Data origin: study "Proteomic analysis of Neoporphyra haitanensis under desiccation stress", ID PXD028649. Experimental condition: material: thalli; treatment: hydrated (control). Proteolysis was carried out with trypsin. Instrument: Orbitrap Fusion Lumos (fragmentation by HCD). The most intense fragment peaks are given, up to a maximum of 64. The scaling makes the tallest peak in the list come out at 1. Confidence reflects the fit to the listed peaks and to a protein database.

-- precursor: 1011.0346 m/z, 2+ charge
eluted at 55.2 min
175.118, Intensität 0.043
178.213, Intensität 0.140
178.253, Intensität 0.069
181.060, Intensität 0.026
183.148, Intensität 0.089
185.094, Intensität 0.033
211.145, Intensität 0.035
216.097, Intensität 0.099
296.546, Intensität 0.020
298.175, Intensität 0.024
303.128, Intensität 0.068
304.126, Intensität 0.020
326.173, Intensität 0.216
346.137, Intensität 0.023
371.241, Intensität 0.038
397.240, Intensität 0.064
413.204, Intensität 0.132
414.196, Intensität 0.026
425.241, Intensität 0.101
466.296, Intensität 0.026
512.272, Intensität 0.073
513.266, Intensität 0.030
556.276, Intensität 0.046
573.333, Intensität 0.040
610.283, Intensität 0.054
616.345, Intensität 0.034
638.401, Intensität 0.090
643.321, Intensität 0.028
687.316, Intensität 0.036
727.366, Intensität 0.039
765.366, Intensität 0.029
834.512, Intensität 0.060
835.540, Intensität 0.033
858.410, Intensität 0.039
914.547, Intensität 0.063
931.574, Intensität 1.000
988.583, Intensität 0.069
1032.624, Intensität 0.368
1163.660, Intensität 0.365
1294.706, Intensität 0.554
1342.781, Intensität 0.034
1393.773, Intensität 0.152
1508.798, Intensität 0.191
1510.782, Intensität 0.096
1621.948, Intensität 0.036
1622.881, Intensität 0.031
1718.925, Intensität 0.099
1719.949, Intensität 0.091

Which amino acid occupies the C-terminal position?
R (arginine).

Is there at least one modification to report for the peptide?
No, none to report.

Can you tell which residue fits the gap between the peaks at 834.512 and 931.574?
The spacing of 97.062 matches proline (P), whose residue mass is 97.053.

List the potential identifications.
SQSPIDVMMTPPVGPLPVR
Confidence in the match: near certain, 99%

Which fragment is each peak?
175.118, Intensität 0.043 y1
178.213, Intensität 0.140 unassigned
178.253, Intensität 0.069 unassigned
181.060, Intensität 0.026 unassigned
183.148, Intensität 0.089 int(PI-CO)
185.094, Intensität 0.033 int(SP)
211.145, Intensität 0.035 int(PI)
216.097, Intensität 0.099 b2
296.546, Intensität 0.020 unassigned
298.175, Intensität 0.024 int(SPI)
303.128, Intensität 0.068 b3
304.126, Intensität 0.020 unassigned
326.173, Intensität 0.216 int(PID)
346.137, Intensität 0.023 unassigned
371.241, Intensität 0.038 y3
397.240, Intensität 0.064 unassigned
413.204, Intensität 0.132 int(SPID)
414.196, Intensität 0.026 unassigned
425.241, Intensität 0.101 int(PIDV)
466.296, Intensität 0.026 y9++
512.272, Intensität 0.073 unassigned
513.266, Intensität 0.030 b5
556.276, Intensität 0.046 unassigned
573.333, Intensität 0.040 y11-H2O++
610.283, Intensität 0.054 b6-H2O
616.345, Intensität 0.034 unassigned
638.401, Intensität 0.090 y6
643.321, Intensität 0.028 unassigned
687.316, Intensität 0.036 unassigned
727.366, Intensität 0.039 b7
765.366, Intensität 0.029 unassigned
834.512, Intensität 0.060 y8
835.540, Intensität 0.033 unassigned
858.410, Intensität 0.039 b8
914.547, Intensität 0.063 y9-NH3
931.574, Intensität 1.000 y9
988.583, Intensität 0.069 unassigned
1032.624, Intensität 0.368 y10
1163.660, Intensität 0.365 y11
1294.706, Intensität 0.554 y12
1342.781, Intensität 0.034 unassigned
1393.773, Intensität 0.152 y13
1508.798, Intensität 0.191 y14
1510.782, Intensität 0.096 unassigned
1621.948, Intensität 0.036 unassigned
1622.881, Intensität 0.031 unassigned
1718.925, Intensität 0.099 y16
1719.949, Intensität 0.091 unassigned

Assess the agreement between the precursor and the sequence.
Against the calculated m/z of 1011.0316, the error is +3.0 ppm.

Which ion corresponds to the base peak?
m/z 931.574 is identified as y9, representing the last 9 residues (PPVGPLPVR), charge 1+.

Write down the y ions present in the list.
y1, y3, y6, y8, y9, y10, y11, y12, y13, y14 and y16.

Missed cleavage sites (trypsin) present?
It has none.